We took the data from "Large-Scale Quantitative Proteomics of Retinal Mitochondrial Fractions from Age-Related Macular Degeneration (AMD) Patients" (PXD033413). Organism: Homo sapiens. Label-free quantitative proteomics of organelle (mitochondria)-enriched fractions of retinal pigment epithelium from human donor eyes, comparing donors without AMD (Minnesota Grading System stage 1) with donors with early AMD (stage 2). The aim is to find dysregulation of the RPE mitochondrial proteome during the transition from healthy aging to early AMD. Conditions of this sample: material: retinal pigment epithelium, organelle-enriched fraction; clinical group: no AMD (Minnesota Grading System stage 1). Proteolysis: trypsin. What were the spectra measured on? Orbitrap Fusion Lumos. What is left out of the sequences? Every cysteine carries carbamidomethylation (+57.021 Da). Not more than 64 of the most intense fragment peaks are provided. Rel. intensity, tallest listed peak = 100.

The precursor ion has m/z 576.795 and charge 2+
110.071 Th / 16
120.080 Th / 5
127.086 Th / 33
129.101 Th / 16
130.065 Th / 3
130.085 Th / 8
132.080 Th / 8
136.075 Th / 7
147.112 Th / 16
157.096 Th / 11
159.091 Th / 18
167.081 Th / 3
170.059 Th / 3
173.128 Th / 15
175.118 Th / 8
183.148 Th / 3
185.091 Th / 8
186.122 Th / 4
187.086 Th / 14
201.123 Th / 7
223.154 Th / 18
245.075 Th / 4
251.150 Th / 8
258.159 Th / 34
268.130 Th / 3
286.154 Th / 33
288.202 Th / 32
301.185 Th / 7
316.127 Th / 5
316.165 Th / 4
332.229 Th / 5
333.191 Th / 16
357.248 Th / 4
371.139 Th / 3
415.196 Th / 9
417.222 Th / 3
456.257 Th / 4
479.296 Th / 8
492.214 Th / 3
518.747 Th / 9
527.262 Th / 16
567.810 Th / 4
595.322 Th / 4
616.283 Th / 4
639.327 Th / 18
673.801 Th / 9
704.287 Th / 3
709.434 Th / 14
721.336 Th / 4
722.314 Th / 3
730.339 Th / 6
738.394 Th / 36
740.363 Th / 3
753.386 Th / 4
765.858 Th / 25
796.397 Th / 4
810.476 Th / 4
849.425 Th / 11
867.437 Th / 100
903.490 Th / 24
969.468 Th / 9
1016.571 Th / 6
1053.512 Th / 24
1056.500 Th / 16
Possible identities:
- VWEVCFGKK	99%
Elemental formula: C54H81N13O13S | Calculated monoisotopic mass: 1151.5798 Da | Share of listed intensity explained: 51% | Cleavages seen: 7 of 8 | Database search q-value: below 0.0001 | Source protein: Transducin beta-like protein 2 (TBL2, Q9Y4P3) | Protein's organism: Homo sapiens | Observed mass: 1151.575 Da
Assignments:
120.08 → F immonium
129.10 → y1-H2O
130.09 → y1-NH3
147.11 → y1
159.09 → W immonium
186.12 → internal GK
258.16 → a2
286.15 → b2
316.13 → internal WE
332.23 → y3
333.19 → internal FGK
415.20 → b3
479.30 → y4
518.75 → y8-NH3^2
527.26 → y8^2
639.33 → y5
738.39 → y6
849.43 → y7-H2O
867.44 → y7
1053.51 → y8